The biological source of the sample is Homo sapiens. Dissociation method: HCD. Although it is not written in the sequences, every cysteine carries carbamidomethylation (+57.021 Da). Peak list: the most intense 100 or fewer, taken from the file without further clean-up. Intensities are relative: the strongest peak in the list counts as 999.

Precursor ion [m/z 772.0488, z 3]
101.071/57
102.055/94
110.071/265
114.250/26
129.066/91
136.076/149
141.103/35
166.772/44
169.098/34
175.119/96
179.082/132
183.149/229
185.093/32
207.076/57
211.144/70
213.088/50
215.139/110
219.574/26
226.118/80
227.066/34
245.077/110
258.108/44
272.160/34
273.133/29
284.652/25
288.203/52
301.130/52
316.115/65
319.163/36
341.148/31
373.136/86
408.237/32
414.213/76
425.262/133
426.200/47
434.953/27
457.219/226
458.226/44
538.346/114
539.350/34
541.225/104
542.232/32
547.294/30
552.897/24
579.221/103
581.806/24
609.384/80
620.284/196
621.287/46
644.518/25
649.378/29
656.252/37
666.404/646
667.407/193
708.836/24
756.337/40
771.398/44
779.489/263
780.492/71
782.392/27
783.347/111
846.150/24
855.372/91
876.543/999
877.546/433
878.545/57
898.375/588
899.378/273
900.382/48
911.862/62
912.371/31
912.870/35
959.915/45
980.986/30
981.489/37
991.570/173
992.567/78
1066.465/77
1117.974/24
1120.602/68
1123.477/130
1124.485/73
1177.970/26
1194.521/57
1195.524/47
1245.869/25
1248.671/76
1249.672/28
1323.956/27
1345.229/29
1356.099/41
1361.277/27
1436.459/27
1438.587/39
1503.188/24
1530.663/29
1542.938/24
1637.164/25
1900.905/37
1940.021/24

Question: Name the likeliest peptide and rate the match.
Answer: [Carbamyl]-YLHYYDPAGAEDPLGAIHLR, 99%

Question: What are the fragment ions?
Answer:
175.12 → y1
288.20 → y2
425.26 → y3
538.35 → y4
609.38 → y5
666.40 → y6
779.49 → y7
876.54 → y8
991.57 → y9
1120.60 → y10
1248.67 → y12
207.08 → b1
457.22 → b3
620.28 → b4
783.35 → b5
898.38 → b6
1066.47 → b8
1123.48 → b9
1194.52 → b10
1438.59 → b12
408.24 → y3-NH3
649.38 → y6-NH3
179.08 → a1
101.07 → int AG-CO
129.07 → int AG
141.10 → int PA-CO
169.10 → int PA
183.15 → int PL-CO
185.09 → int DP-CO
211.14 → int PL
213.09 → int DP
226.12 → int PAG
227.07 → int ED-H2O
245.08 → int ED
258.11 → int GAE
273.13 → int HY-CO
301.13 → int HY
316.12 → int AED
341.15 → int DPAG
373.14 → int GAED
414.21 → int LHY
426.20 → int PAGAE
541.23 → int PAGAED
579.22 → int HYYD
102.06 → imm E
110.07 → imm H
136.08 → imm Y
458.23 → b3 isotope
539.35 → y4 isotope
542.23 → int PAGAED isotope
621.29 → b4 isotope
667.41 → y6 isotope
780.49 → y7 isotope
877.55 → y8 isotope
878.55 → y8 2nd isotope
899.38 → b6 isotope
900.38 → b6 2nd isotope
992.57 → y9 isotope
1124.49 → b9 isotope
1195.52 → b10 isotope
1249.67 → y12 isotope

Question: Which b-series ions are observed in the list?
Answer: b1, b3, b4, b5, b6, b8, b9, b10 and b12.

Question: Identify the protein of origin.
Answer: Pleckstrin (PLEK, P08567), residues 274 to 293.